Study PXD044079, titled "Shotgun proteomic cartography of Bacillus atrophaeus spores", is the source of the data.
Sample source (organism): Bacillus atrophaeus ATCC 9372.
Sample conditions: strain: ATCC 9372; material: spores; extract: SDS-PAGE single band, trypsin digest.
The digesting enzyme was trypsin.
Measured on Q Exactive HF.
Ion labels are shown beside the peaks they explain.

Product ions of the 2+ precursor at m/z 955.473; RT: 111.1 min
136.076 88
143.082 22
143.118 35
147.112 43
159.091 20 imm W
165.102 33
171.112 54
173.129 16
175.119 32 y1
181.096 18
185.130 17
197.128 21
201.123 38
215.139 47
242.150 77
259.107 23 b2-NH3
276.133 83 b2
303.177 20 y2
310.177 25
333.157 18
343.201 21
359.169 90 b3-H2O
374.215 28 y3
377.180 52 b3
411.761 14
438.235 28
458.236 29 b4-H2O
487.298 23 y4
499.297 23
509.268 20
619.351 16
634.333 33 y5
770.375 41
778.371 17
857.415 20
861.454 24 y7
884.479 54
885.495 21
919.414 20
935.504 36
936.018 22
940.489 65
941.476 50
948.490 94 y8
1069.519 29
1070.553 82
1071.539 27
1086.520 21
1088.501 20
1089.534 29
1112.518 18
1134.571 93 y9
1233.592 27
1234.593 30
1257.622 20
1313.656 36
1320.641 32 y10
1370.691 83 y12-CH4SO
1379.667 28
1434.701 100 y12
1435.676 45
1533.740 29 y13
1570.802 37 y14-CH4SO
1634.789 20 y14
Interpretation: FQTVGGWWSQVM[+15.9949]LAQR
Probability correct: 0.99
Could also be: none found
Formula: C87H128N24O23S | Backbone bonds with an ion: 12 of 15 | Protein match: YsdC (BATR1942_12190, A0ABN3ZCD1) | Location: 87-102 | Protein's organism: Bacillus atrophaeus | Precursor neutral mass: 1908.931 Da | Order not fixed by the main ion series: F1-Q2, Q10-V11